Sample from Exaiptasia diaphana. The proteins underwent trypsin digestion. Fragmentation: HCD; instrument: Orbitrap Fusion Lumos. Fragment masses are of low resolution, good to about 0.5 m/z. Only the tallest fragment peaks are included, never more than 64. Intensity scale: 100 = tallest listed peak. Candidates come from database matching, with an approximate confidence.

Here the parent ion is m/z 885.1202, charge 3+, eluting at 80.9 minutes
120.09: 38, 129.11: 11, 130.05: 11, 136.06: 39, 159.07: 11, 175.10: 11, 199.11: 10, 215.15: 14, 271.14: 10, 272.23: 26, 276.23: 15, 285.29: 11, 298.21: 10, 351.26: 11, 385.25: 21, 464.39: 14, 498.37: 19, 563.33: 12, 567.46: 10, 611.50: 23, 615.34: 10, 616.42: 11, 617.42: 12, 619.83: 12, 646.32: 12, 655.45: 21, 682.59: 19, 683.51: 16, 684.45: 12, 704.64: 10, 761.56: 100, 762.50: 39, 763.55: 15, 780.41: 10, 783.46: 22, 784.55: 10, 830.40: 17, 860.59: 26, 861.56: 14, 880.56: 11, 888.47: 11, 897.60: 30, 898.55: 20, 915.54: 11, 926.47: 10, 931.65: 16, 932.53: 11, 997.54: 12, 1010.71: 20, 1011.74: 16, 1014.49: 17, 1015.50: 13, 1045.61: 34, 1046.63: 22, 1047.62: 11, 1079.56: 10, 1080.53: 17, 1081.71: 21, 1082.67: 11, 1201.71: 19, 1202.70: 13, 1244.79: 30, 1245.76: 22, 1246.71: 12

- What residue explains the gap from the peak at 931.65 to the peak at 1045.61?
  The interval measures 113.96 and matches asparagine (N), residue mass 114.04.

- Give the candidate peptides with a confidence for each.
  - VDVDTNGELAFQYGVNAVPTVLGFK (0.99)

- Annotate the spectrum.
  immonium F 120.09
y1-H2O 129.11
immonium Y 136.06
b2 215.15
y2-H2O 276.23
y3 351.26
y4 464.39
y5 563.33
y7 761.56
y7 isotope 762.50
b8 830.40
y8 860.59
y8 isotope 861.56
b17-H2O++ 888.47
b17++ 897.60
b9-NH3 926.47
y9 931.65
y9 isotope 932.53
b10-NH3 997.54
b10 1014.49
b10 isotope 1015.50
y10 1045.61
y10 isotope 1046.63
y12 1201.71
y12 isotope 1202.70

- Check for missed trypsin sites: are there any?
  No site was missed.

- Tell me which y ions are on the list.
  y3, y4, y5, y7, y8, y9, y10 and y12.

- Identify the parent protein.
  Thioredoxin domain-containing protein (A0A913X984), residues 89 to 113.

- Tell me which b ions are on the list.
  b2, b8, b10 and b17.